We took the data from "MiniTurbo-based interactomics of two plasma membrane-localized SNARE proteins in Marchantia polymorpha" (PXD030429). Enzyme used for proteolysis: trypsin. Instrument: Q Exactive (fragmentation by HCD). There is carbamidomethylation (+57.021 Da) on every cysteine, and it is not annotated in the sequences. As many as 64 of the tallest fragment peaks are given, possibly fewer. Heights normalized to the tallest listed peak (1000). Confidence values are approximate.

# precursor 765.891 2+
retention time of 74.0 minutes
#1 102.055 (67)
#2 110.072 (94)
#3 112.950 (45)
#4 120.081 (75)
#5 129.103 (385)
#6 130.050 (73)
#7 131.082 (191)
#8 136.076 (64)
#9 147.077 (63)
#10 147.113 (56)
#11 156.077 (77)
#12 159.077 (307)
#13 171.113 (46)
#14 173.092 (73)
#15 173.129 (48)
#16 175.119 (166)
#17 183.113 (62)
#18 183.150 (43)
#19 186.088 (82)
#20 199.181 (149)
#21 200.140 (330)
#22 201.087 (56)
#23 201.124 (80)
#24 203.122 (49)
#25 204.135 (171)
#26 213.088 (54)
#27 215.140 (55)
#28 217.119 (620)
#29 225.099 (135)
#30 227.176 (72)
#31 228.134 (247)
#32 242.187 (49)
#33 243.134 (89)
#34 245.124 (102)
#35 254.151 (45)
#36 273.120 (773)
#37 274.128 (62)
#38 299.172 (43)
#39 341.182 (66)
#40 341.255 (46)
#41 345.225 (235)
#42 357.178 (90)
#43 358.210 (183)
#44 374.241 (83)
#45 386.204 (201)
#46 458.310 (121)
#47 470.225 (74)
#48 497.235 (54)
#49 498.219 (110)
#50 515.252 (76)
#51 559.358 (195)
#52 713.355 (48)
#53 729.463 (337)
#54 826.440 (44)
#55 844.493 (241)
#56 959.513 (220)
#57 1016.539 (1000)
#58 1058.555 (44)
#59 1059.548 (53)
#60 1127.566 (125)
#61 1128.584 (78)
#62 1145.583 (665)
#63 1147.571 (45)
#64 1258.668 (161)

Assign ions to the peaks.
y1 +R 175.119, y3 +GL 345.225, y4 +L 458.310, y5 +T 559.358, y7 +GL 729.463, y8 +D 844.493, y9 +D 959.513, y10 +G 1016.539, y11 +E 1145.583, y12 +L 1258.668, b2 +SA 159.077, b3 +N 273.120, b4 +L 386.204, b5 +E 515.252, y11-H2O 1127.566, b5-H2O 497.235, b5-NH3 498.219, a2 131.082, a3 245.124, a4 358.210, internal GL 171.113, internal AN 186.088, internal NL-CO 200.140, internal LT 215.140, internal NL 228.134, internal LE 243.134, internal ANL 299.172, internal NLE 357.178, Imm-E 102.055

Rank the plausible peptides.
{"SANLEGDDGLTLGLR": 0.99}

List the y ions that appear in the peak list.
y1, y3, y4, y5, y7, y8, y9, y10, y11 and y12.

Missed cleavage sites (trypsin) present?
No, none.

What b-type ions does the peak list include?
b2, b3, b4 and b5.